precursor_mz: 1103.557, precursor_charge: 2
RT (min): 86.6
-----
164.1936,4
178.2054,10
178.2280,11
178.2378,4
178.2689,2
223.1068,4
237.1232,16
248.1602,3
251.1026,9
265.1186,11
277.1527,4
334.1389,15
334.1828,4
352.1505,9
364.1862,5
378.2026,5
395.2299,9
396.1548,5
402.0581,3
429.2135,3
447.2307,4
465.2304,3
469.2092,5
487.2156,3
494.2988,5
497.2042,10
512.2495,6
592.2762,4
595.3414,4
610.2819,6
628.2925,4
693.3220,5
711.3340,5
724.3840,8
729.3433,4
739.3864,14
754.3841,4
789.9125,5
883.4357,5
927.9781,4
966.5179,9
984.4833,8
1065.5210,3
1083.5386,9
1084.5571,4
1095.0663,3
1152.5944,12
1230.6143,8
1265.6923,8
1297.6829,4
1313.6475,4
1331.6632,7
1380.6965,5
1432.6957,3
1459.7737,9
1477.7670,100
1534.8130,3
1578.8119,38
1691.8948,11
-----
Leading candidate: TYSYLTPDLWK(gg)ETVFTK, very strong, 99%
Modifications: a diglycine remnant of ubiquitin on K11
Formula: C104H152N22O31
Calculated mass: 2205.0994 Da
Bond coverage: 14 of 16
Protein: Small ribosomal subunit protein uS5 (RPS2, P15880)
Measured neutral mass: 2205.099 Da
Residues whose order the peaks leave open: T1-Y2, T16-K17
Peak assignments: YS-CO internal 223.1068, a2 237.1232, y2 248.1602, YS internal 251.1026, b2 265.1186, YL internal 277.1527, b3-H2O 334.1389, b3 352.1505, SYL internal 364.1862, y3-NH3 378.2026, y3 395.2299, SYLT internal 465.2304, y4 494.2988, b4-H2O 497.2042, PDLW internal 512.2495, y5 595.3414, b5-H2O 610.2819, b5 628.2925, b6-H2O 711.3340, y6 724.3840, b6 729.3433, y11^2 739.3864, PDLWK(gg) internal 754.3841, y12^2 789.9125, y14^2 927.9781, y7 966.5179, y8 1152.5944, y9 1265.6923, y10 1380.6965, y11-H2O 1459.7737, y11 1477.7670, y12 1578.8119, y13 1691.8948

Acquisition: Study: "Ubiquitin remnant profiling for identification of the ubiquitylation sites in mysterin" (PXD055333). The sample is from Homo sapiens. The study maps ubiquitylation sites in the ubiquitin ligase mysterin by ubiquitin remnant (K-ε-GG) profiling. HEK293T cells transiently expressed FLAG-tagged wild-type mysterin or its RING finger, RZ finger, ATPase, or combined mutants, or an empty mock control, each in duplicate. Conditions of this sample: strain: HEK293T; material: cells; genotype: mysterin wild type overexpression; extract: K-ε-GG ubiquitin remnant peptide enrichment. Proteins were subjected to digestion with trypsin. Measured on Orbitrap Fusion Lumos (HCD).